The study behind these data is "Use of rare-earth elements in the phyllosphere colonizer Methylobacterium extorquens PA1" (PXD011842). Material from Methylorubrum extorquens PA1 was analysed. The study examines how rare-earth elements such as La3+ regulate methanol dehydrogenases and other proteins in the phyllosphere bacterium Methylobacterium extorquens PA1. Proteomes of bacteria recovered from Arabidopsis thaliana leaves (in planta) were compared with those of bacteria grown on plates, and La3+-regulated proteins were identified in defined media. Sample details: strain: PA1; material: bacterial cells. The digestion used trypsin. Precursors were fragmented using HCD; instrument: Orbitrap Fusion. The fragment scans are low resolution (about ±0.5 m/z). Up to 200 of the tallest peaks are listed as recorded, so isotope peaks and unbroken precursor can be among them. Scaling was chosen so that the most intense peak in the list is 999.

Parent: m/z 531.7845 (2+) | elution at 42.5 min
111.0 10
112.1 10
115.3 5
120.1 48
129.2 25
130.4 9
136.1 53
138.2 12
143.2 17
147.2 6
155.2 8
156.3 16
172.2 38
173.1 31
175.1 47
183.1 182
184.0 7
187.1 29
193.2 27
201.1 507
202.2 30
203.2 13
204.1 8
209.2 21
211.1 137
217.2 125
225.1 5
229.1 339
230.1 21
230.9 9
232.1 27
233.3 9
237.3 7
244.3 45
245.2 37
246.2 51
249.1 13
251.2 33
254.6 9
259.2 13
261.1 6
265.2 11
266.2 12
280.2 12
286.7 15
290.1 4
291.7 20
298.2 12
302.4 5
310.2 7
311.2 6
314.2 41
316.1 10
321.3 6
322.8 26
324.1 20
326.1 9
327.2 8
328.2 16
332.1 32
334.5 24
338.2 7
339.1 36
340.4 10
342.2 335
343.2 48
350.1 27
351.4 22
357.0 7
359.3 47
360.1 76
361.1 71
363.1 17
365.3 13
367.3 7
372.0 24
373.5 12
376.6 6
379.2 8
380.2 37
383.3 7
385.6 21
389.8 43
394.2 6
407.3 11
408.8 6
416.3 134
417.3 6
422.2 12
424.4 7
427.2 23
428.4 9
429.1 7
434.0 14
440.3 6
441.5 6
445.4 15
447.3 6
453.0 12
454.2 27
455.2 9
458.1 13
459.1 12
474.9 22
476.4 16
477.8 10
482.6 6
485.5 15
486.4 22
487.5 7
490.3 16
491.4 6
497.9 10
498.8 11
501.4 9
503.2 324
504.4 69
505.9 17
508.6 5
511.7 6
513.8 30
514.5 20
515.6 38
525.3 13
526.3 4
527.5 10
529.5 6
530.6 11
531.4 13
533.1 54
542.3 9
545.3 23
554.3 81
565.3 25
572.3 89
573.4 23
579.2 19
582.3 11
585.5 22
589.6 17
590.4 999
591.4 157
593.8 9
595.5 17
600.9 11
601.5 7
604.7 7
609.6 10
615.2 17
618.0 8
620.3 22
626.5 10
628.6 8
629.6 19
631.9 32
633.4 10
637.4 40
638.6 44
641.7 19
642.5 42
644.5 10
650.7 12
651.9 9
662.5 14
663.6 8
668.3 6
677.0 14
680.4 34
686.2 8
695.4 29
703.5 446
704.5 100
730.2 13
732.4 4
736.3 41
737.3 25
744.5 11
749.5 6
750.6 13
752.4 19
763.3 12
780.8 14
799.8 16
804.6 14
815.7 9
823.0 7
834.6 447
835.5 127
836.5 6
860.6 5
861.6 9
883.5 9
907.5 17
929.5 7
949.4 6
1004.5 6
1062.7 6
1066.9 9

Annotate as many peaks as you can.
590.4 [y6+]; 201.1 [a2+]; 834.6 [y8+]; 703.5 [y7+]; 229.1 [b2+]; 342.2 [b3-H2O+]; 503.2 [y5+]; 591.4 [y6+ isotope]; 211.1 [b2-H2O+]; 416.3 [y4+]; 835.5 [y8+ isotope]; 704.5 [y7+ isotope]; 572.3 [y6-H2O+]; 504.4 [y5+ isotope]; 246.2 [y2+]; 175.1 [y1+]; 359.3 [y3+]; 332.1 [a3+]; 417.3 [y4+ isotope]

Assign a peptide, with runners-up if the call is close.
EVMLSSGIAR, near certain, 99%

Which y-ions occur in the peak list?
y1, y2, y3, y4, y5, y6, y7 and y8.